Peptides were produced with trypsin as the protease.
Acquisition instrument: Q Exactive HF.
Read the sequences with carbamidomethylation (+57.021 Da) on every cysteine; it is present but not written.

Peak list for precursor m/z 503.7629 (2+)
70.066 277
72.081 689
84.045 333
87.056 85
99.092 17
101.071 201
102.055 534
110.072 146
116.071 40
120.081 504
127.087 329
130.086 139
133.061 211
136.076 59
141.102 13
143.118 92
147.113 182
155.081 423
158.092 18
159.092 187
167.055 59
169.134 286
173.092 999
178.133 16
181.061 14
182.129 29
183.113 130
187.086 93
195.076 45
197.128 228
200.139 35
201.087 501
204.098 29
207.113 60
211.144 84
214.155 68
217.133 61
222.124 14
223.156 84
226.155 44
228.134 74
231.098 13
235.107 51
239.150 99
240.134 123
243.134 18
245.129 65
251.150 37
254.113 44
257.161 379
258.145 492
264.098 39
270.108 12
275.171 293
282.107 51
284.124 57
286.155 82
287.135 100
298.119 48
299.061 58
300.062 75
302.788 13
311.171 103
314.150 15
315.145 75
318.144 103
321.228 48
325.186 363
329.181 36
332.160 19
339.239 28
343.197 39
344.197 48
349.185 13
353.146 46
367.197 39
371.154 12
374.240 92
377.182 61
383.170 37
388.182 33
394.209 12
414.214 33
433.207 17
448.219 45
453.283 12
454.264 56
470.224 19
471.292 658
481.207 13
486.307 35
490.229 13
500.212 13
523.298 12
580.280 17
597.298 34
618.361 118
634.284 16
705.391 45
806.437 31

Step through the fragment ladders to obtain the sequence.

The precursor is at m/z 503.7629, its charge is 2+, and its neutral mass is 1005.511 Da.

The y series is read from the C-terminus and starts from water plus a proton (19.018):
y1 147.113: +128.095 = K
y2 275.171: +128.058 = Q
y3 374.240: +99.069 = V
y4 471.292: +97.052 = P
y5 618.361: +147.069 = F
y6 705.391: +87.030 = S
y7 806.437: +101.046 = T
Delta (MH+ - last y): 200.08 = a gap that could be A + E

The steps fix <200.08>TSFPVQK, where a mass stands for residues that they leave open.

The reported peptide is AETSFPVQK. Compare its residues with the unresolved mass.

200.08 Da is AE, whose residues add up to 200.080.
The peptide's calculated mass is 1005.513 Da.

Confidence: confident
Matched peaks: 147.113 y1; 275.171 y2; 374.240 y3; 471.292 y4; 618.361 y5; 705.391 y6; 806.437 y7; 201.087 b2; 130.086 y1-17; 257.161 y2-18; 258.145 y2-17; 453.283 y4-18; 454.264 y4-17; 344.197 y6-18^2+; 284.124 b3-18; 371.154 b4-18; 173.092 a2; 169.134 internal PV-28; 197.128 internal PV; 200.139 internal VQ-28; 207.113 internal SF-28; 217.133 internal FP-28; 228.134 internal VQ; 231.098 internal ET; 235.107 internal SF; 245.129 internal FP; 314.150 internal SFP-18; 325.186 internal PVQ; 332.160 internal SFP; 433.207 internal TSFP; 70.066 imm. P; 72.081 imm. V; 84.045 imm. E-18; 101.071 imm. Q; 102.055 imm. E; 120.081 imm. F